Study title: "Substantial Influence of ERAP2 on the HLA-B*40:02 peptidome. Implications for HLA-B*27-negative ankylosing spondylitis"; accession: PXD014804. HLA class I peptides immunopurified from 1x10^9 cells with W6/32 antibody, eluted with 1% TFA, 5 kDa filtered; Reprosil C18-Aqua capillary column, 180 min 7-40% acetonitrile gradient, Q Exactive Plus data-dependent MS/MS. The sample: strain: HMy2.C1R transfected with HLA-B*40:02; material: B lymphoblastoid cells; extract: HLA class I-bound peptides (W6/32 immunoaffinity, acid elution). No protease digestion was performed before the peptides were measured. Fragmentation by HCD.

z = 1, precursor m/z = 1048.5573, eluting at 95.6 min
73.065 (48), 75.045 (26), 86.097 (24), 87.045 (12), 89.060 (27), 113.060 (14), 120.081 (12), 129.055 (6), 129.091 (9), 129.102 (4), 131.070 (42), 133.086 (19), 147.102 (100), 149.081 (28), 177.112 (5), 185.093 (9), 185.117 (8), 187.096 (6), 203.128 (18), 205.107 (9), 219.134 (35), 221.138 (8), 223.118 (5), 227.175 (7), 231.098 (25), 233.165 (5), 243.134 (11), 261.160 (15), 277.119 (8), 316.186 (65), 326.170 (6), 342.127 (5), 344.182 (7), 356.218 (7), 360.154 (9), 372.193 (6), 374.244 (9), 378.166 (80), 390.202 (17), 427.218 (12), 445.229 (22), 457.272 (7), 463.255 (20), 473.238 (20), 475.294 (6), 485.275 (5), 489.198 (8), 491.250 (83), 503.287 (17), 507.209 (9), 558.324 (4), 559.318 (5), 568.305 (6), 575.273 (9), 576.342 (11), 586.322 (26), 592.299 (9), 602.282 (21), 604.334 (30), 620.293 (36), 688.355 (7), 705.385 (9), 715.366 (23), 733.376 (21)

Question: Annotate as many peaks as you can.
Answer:
mz,ion
86.097,immonium L/I
120.081,immonium F
185.093,internal-PS
219.134,y2
227.175,internal-LI
231.098,b2
233.165,internal-FL-CO
243.134,internal-IE
261.160,internal-FL
277.119,internal-EF
316.186,y3
356.218,internal-LIE
372.193,internal-EFL-H2O
374.244,internal-FLI
378.166,b3
390.202,internal-EFL
427.218,y4-H2O
445.229,y4
463.255,a4
473.238,b4-H2O
491.250,b4
503.287,internal-EFLI
576.342,a5
586.322,b5-H2O
604.334,b5
705.385,a6
715.366,b6-H2O
733.376,b6

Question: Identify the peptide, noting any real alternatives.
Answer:
1. TEFLIEPSL - 99%

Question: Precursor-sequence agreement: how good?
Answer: Calculated m/z: 1048.5561; error: +1.1 ppm.

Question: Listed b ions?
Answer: b2, b3, b4, b5 and b6.

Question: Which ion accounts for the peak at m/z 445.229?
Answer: The ion y4 accounts for m/z 445.229: the last 4 residues (EPSL), charge 1+.

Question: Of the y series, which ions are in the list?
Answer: y2, y3 and y4.